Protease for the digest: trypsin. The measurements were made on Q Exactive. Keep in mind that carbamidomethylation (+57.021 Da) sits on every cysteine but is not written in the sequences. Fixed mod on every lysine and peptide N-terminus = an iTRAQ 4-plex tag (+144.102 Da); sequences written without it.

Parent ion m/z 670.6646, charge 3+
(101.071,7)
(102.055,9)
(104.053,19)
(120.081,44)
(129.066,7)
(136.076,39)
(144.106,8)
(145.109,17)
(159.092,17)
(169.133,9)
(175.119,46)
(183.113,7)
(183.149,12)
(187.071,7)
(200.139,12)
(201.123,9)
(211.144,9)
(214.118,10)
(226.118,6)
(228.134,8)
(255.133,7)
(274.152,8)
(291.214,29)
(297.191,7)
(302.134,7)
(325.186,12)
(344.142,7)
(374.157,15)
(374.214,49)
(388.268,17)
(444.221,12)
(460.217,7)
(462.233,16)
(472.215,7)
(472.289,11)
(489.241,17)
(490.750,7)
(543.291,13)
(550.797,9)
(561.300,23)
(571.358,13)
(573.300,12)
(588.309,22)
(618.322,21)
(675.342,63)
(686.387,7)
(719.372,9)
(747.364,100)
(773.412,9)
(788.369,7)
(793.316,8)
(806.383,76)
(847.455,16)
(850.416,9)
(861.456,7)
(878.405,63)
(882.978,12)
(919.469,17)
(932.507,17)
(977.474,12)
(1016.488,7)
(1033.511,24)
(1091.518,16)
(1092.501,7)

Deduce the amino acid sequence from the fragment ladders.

Precursor (3+) at m/z 670.6646: neutral mass 2008.972 Da.

From the C-terminus, the y series, with water plus one proton (19.018) as its origin:
y1 175.119: +156.101 = R
y3 374.214: +199.095 = tentatively A + Q, order unknown
y4 489.241: +115.027 = D
y5 588.309: +99.068 = V
y6 675.342: +87.033 = S
y7 806.383: +131.041 = M
y8 919.469: +113.086 = L/I
y9 1033.511: +114.042 = N
Gap from the last y ion to MH+: 976.47 = a gap that this step does not resolve

In the b series, reading runs from the N-terminus and begins at a proton (1.007):
b1 274.152: +273.145 = E with the terminal +144.10
b3 462.233: +188.081 = tentatively G + M, or S + T, order unknown
b4 561.300: +99.067 = V
b5 618.322: +57.022 = G
b6 747.364: +129.042 = E
b7 878.405: +131.041 = M
b8 977.474: +99.069 = V
b9 1091.518: +114.044 = N

Putting the steps together: E[188.081 Da]VGEMVNLMSVD[199.095 Da]R. This is not a full sequence. L is written for L/I.

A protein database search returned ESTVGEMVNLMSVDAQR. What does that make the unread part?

ST weighs 188.080, for the gap of 188.081.
AQ weighs 199.096, for the gap of 199.095.
Whole peptide: calculated 2008.968 Da, measured 2008.972.

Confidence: confident
Peak annotations: b6 (747.36), y7 (806.38), b7 (878.41), y6 (675.34), y3 (374.21), y1 (175.12), y9 (1033.51), b4 (561.30), y5 (588.31), b5 (618.32), immonium M (104.05), y4 (489.24), y8 (919.47), tag ion (145.11), b3 (462.23), b9 (1091.52), b4-H2O (543.29), b3-H2O (444.22), b8 (977.47), int(NL-CO) (200.14), int(VN) (214.12), a7 (850.42), a6 (719.37), immonium E (102.06), int(TV) (201.12), int(NL) (228.13), b1 (274.15), int(TV-H2O) (183.11), immonium Q (101.07), y4-NH3 (472.22), y7-H2O (788.37), y9-NH3 (1016.49), int(SVD) (302.13), int(GE) (187.07)